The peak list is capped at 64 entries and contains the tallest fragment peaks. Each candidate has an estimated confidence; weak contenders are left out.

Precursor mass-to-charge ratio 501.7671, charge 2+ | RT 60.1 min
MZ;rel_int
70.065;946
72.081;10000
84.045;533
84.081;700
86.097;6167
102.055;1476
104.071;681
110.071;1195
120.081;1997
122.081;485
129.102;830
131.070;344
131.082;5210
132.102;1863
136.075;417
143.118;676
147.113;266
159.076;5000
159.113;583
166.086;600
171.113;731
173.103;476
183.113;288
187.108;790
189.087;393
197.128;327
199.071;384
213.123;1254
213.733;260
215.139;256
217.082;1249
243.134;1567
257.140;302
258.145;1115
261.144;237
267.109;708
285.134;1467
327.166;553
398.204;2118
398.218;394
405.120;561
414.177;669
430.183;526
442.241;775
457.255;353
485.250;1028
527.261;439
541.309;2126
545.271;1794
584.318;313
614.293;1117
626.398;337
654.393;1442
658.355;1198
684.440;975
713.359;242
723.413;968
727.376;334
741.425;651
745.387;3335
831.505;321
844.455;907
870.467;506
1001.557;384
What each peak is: 132.10 y1 +L | 261.14 y2 +E | 398.20 y3 +H | 545.27 y4 +F | 658.36 y5 +I | 745.39 y6 +S | 844.46 y7 +V | 159.08 b2 +SA | 258.15 b3 +V | 243.13 y2-H2O | 527.26 y4-H2O | 727.38 y6-H2O | 327.17 b4-H2O | 131.08 a2 | 143.12 internal AV-CO | 159.11 internal VS-CO | 171.11 internal AV | 187.11 internal VS | 257.14 internal FH-CO | 267.11 internal HE | 285.13 internal FH | 398.22 internal IFH | 414.18 internal FHE | 485.25 internal SIFH | 72.08 immonium V | 84.05 immonium E-H2O | 86.10 immonium L/I | 102.06 immonium E | 110.07 immonium H | 120.08 immonium F
What it could be:
1. SAVSIFHEL, probability 0.99
Precursor mass error: +1.4 ppm; Bonds covered: 7 of 8; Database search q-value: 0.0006; Precursor neutral mass: 1001.520 Da

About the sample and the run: The study covers Homo sapiens and Human immunodeficiency virus 1. Sample details: strain: CD4.221-C*12:02; material: B lymphoblastoid cells; treatment: HIV-1 NL4-3 PolV472A infection; genotype: virus Pol V472A mutant; time: 3 days post infection; extract: HLA class I peptides (W6/32 immunoprecipitation); fraction: odd fraction pool. No protease step here; the peptides were measured undigested. These spectra were measured on Q Exactive HF.